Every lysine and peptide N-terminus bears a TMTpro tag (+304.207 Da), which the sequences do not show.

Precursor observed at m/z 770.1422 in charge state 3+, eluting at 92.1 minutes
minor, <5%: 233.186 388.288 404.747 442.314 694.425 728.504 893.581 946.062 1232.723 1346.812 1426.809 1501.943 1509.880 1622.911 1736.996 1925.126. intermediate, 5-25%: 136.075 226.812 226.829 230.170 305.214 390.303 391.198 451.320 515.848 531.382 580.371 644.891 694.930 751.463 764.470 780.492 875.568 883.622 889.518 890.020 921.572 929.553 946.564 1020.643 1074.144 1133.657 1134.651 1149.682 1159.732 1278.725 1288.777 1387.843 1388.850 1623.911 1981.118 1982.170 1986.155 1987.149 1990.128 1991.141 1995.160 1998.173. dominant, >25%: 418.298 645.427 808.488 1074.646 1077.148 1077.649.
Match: LINYLVEEFKK
ID confidence: 99%
Chemical formula: C91[13C]21H181N17[15N]6O27; Theoretical neutral mass: 2307.4024 Da; Precursor mass error: +1.0 ppm; Explained intensity: 47%; Backbone bonds with an ion: 10 of 10; Neutral mass: 2307.405 Da; Order not shown by the fragments: none
Peak annotations: 418.298 (b1), 808.488 (b4), 645.427 (b3), 451.320 (y1), 531.382 (b2), 921.572 (b5), 305.214 (whole tag), 1288.777 (y5), 1020.643 (b6), 390.303 (a1), 883.622 (y2), 580.371 (y4²⁺), 890.020 (y9²⁺+i), 780.492 (a4), 1388.850 (y6+i), 1387.843 (y6), 515.848 (y3²⁺), 136.075 (imm Y), 889.518 (y9²⁺), 644.891 (y5²⁺), 1278.725 (b8), 391.198 (INY internal), 1159.732 (y4), 764.470 (prec-NH3³⁺), 1149.682 (b7), 694.930 (y6²⁺+i), 929.553 (b10²⁺), 442.314 (y2²⁺), 946.062 (y10²⁺), 893.581 (a5), 694.425 (y6²⁺)

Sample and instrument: Peptides were generated by digestion with trypsin. Instrument | Orbitrap Fusion Lumos.